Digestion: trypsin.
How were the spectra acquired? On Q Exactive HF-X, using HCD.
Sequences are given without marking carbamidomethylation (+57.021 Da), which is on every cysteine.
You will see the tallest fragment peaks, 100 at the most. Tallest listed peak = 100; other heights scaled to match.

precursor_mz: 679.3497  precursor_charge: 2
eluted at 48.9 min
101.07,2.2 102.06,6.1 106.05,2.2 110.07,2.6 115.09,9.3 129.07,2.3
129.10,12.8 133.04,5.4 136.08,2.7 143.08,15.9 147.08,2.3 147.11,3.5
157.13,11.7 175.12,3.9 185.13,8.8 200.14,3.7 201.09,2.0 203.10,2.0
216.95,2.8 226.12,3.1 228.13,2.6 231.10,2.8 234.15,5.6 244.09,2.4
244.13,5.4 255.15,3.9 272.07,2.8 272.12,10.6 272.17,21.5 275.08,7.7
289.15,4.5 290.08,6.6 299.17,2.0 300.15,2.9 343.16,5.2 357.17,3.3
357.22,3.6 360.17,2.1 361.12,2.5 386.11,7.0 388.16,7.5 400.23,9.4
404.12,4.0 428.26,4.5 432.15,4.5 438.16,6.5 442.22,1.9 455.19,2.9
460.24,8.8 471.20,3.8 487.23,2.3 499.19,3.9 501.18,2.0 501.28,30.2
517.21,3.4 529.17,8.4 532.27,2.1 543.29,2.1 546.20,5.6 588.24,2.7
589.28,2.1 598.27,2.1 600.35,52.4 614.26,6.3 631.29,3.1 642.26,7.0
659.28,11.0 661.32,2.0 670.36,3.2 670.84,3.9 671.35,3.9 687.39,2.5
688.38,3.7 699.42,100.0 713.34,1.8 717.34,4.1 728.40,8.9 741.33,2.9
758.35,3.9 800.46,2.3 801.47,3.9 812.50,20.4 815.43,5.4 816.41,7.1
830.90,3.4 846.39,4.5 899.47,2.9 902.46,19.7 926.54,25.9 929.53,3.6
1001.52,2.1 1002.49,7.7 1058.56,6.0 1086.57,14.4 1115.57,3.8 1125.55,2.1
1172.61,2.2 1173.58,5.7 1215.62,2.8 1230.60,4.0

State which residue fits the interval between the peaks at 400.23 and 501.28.
The residue matching the gap of 101.05 is threonine (T), residue mass 101.05.

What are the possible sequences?
- AAECNIVVTQPR (prob. 0.99)

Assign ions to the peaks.
101.07 = Imm-Q, 102.06 = Imm-E, 115.09 = a2, 133.04 = Imm-C(cam), 143.08 = b2, 175.12 = y1, 200.14 = internal NI-CO, 201.09 = internal AE, 226.12 = internal QP, 228.13 = internal NI, 244.13 = a3, 255.15 = y2-NH3, 272.12 = b3, 272.17 = y2, 275.08 = internal CN, 290.08 = internal EC, 361.12 = internal AEC, 388.16 = internal CNI, 400.23 = y3, 432.15 = b4, 487.23 = internal CNIV, 501.28 = y4, 517.21 = internal ECNI, 529.17 = b5-NH3, 546.20 = b5, 600.35 = y5, 631.29 = a6, 642.26 = b6-NH3, 659.28 = b6, 670.84 = precursor-NH3²⁺, 699.42 = y6, 741.33 = b7-NH3, 758.35 = b7, 812.50 = y7, 926.54 = y8, 1086.57 = y9, 1215.62 = y10
Probably mixed in: KDIWVQEPESK (2+), giving 147.11 = y1, 234.15 = y2, 460.24 = y4, 589.28 = y5, 717.34 = y6, 816.41 = y7, 899.47 = b7, 1002.49 = y8, 1115.57 = y9, 1230.60 = y10